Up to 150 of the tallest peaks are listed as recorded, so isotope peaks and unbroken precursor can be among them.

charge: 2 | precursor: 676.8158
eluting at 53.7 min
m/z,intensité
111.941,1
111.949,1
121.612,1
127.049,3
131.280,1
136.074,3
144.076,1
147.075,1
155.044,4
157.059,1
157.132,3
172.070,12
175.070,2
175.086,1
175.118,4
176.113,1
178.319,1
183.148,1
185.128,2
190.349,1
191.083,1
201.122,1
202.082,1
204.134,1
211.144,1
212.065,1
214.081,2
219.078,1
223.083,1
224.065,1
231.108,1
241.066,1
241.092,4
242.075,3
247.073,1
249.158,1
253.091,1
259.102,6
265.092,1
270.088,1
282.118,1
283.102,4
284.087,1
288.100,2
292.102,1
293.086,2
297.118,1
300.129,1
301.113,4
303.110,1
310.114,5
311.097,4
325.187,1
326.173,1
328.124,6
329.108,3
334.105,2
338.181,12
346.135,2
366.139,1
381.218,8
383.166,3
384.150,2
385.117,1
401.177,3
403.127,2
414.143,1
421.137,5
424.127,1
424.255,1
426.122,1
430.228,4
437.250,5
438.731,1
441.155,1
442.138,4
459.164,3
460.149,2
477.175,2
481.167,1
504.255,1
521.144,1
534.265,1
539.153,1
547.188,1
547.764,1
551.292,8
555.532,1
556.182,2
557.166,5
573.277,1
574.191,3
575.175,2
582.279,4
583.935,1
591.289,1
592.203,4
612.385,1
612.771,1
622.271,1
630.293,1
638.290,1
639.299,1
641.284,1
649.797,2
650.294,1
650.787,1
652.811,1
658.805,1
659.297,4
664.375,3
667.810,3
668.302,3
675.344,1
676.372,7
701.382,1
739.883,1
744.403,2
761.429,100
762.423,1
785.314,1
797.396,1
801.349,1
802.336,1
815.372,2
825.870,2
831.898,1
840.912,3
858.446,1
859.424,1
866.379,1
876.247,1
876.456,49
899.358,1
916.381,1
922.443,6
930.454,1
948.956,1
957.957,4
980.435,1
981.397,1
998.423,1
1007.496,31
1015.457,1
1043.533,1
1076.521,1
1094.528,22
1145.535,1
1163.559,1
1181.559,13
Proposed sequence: GNSSMDPLNVYR [99%]
Mods: none; Precursor error: -1.5 ppm; Bond coverage: 10 of 11; Measured neutral mass: 1351.617 Da; Order not fixed by the main ion series: G1-N2
Peaks accounted for: {"175.118": "y1 +R", "338.181": "y2 +Y", "437.250": "y3 +V", "551.292": "y4 +N", "664.375": "y5 +L", "761.429": "y6 +P", "381.218": "y6^2", "876.456": "y7 +D", "438.731": "y7^2", "1007.496": "y8 +M", "504.255": "y8^2", "1094.528": "y9 +S", "547.764": "y9^2", "1181.559": "y10 +S", "591.289": "y10^2", "172.070": "b2 +GN", "259.102": "b3 +S", "346.135": "b4 +S", "477.175": "b5 +M", "592.203": "b6 +D", "802.336": "b8 +PL", "916.381": "b9 +N", "1015.457": "b10 +V", "534.265": "y4-NH3", "744.403": "y6-NH3", "858.446": "y7-H2O", "859.424": "y7-NH3", "1076.521": "y9-H2O", "1163.559": "y10-H2O", "582.279": "y10-H2O^2", "639.299": "y11-H2O^2", "155.044": "b2-NH3", "241.092": "b3-H2O", "242.075": "b3-NH3", "328.124": "b4-H2O", "329.108": "b4-NH3", "459.164": "b5-H2O", "460.149": "b5-NH3", "574.191": "b6-H2O", "575.175": "b6-NH3", "785.314": "b8-NH3", "899.358": "b9-NH3", "998.423": "b10-NH3", "144.076": "a2", "231.108": "a3", "667.810": "prec-H2O^2", "668.302": "prec-NH3^2", "147.075": "SS-CO internal", "157.059": "SS-H2O internal", "175.070": "SS internal", "183.148": "PL-CO internal", "191.083": "SM-CO internal", "202.082": "NS internal", "211.144": "PL internal", "219.078": "SM internal", "247.073": "MD internal", "325.187": "PLN internal", "334.105": "SMD internal", "421.137": "SSMD internal", "424.255": "PLNV internal", "136.074": "imm Y"}
Likely co-fragmented peptide: LAYSDAQHVIDNGTLPEGK [z=3] - b2 185.128, y2 204.134, y4 430.228, y7 701.382, y9 930.454, y10 1043.533

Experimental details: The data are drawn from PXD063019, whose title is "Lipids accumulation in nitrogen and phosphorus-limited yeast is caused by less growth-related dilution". Species listed for the study: Yarrowia lipolytica and Rhodotorula toruloides. Sample conditions: strain: IFO0880; material: cells; method: label-free data-dependent acquisition, Orbitrap Fusion Lumos. The protease here was trypsin. Fragmented by HCD.